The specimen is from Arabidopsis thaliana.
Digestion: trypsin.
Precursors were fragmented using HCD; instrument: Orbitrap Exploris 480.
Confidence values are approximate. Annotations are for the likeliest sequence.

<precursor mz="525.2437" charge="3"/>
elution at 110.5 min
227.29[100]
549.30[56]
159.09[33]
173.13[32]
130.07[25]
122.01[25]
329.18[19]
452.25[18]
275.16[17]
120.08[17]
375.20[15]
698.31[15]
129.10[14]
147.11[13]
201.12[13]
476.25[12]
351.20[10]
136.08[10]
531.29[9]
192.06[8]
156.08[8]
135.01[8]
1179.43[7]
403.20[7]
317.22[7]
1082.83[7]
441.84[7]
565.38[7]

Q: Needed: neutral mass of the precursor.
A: 1572.709 Da, where the mass equals 3 times (m/z − 1.00728).

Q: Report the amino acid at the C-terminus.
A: Lysine (K).

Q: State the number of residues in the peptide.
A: It has 13 residues.

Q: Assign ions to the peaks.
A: y(1)+ = 147.11; y(3)+ = 351.20; y(4)+ = 452.25; y(5)+ = 549.30; y(5)++ = 275.16; y(6)+ = 698.31; b(2)+ = 201.12; b(3)+ = 329.18; b(4)+ = 476.25; y(1)-H2O+ = 129.10; y(5)-H2O+ = 531.29; a(2)+ = 173.13; int VQF = 375.20; Imm-F = 120.08; Imm-W = 159.09

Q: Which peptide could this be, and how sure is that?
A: {"TVQFVDWC[+45.9877]PTGFK": "almost certain"}

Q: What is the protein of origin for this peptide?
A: Tubulin alpha-5 chain (TUBA5, B9DHQ0), residues 340 to 352; number of other genes with the same peptide: 1.

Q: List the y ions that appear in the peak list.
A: y1, y3, y4, y5 and y6.

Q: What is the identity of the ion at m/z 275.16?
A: You are looking at y(5)++ at m/z 275.16, which corresponds to the last 5 residues (PTGFK), charge 2+.